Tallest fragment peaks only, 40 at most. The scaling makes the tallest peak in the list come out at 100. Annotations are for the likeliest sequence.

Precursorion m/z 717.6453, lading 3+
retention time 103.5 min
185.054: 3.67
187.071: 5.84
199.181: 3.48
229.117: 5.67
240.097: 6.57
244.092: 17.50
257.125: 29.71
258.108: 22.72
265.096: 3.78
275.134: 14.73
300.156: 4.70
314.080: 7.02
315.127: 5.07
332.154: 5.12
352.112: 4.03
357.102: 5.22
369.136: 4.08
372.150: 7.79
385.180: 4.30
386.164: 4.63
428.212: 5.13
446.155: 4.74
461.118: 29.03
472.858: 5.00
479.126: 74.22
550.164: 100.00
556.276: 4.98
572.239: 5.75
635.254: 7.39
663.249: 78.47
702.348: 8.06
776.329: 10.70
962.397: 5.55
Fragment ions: 187.071 internal DA; 229.117 internal LD; 244.092 internal DQ; 257.125 y2-H2O; 258.108 y2-NH3; 275.134 y2; 300.156 internal LDA; 314.080 b3-H2O; 372.150 internal DQQ; 385.180 y3-H2O; 386.164 y3-NH3; 428.212 internal LADQ; 461.118 b4-H2O; 479.126 b4; 550.164 b5; 572.239 y5-NH3; 635.254 a6; 663.249 b6; 702.348 y6; 776.329 b7; 962.397 b9
Plausible peptides:
  C(+39.99)STM(+15.99)AILDAGDSDILADQQQ (prob. 40%)
Observed mass: 2149.914 Da

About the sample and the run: The sample under study is from Sordaria macrospora. Experimental condition: strain: R19027 (wild type); genotype: wild type; genome: PRJNA391581; material: mycelium; time: 7 days; medium: BMM liquid medium; method: trypsin digestion, pH 8. The proteins underwent trypsin digestion.